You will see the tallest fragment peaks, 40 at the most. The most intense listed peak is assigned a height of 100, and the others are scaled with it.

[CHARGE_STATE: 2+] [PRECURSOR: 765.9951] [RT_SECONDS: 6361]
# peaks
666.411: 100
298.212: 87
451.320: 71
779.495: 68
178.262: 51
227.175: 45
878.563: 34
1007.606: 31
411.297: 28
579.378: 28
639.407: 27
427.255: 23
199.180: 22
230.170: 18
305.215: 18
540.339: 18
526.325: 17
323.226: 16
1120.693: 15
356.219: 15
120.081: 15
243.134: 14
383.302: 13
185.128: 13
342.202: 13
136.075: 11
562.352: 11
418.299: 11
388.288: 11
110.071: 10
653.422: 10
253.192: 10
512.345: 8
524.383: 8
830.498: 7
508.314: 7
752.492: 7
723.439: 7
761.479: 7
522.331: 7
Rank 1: LIALLEVLSQK(+304.21), probability 99%
Cleavages seen: 9 of 10
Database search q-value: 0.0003
Order taken from the database: none
Peak labels:
451.320  y1
579.378  y2
666.411  y3
779.495  y4
878.563  y5
1007.606  y6
1120.693  y7
227.175  b2
298.212  b3
411.297  b4
524.383  b5
653.422  b6
752.492  b7
562.352  y2-NH3
761.479  y4-H2O
199.180  a2
383.302  a4
185.128  int. IA
243.134  int. LE
342.202  int. LEV
356.219  int. LLE
427.255  int. ALLE
305.215  cleaved tag

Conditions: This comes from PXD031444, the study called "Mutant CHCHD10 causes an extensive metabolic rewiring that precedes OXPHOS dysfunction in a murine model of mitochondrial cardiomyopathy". The sample material stems from Mus musculus. Experimental condition: material: heart. Protein digestion was performed with trypsin. Instrument: Orbitrap Fusion Lumos; fragmentation: HCD.